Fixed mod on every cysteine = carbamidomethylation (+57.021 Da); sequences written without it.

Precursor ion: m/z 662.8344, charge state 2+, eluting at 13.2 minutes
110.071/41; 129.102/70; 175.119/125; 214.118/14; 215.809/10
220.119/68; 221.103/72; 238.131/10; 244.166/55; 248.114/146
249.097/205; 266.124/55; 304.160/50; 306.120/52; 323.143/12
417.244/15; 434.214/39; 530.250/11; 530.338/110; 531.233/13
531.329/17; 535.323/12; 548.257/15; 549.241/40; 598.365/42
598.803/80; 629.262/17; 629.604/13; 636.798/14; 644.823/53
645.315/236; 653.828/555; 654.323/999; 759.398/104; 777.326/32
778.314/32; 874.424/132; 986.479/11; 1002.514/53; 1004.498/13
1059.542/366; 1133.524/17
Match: QHGKDNDLIER - 99%
Modifications: none; Formula: C54H89N19O20; Share of listed intensity explained: 79%; Bond coverage: 8 of 10; Organism: Nasonia vitripennis; Order taken from the database: N6-L8
Assignments:
110.071/41 H immonium; 129.102/70 n/a; 175.119/125 y1; 214.118/14 n/a; 215.809/10 n/a
220.119/68 n/a; 221.103/72 n/a; 238.131/10 a2; 244.166/55 n/a; 248.114/146 b2-H2O
249.097/205 b2-NH3; 266.124/55 b2; 304.160/50 y2; 306.120/52 b3-NH3; 323.143/12 b3
417.244/15 y3; 434.214/39 b4-NH3; 530.250/11 n/a; 530.338/110 n/a; 531.233/13 n/a
531.329/17 n/a; 535.323/12 n/a; 548.257/15 b5-H2O; 549.241/40 b5-NH3; 598.365/42 n/a
598.803/80 y10++; 629.262/17 n/a; 629.604/13 n/a; 636.798/14 n/a; 644.823/53 n/a
645.315/236 n/a; 653.828/555 precursor-H2O++; 654.323/999 precursor-NH3++; 759.398/104 y6; 777.326/32 b7-H2O
778.314/32 b7-NH3; 874.424/132 y7; 986.479/11 n/a; 1002.514/53 y8; 1004.498/13 n/a
1059.542/366 y9; 1133.524/17 b10-NH3

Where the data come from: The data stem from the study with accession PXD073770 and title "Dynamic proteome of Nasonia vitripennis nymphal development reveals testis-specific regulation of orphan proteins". Biological source: Nasonia vitripennis. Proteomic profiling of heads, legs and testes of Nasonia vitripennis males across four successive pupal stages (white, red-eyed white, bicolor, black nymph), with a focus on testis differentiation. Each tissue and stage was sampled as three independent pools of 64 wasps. Digestion was done with trypsin. Spectrometer: Q Exactive HF.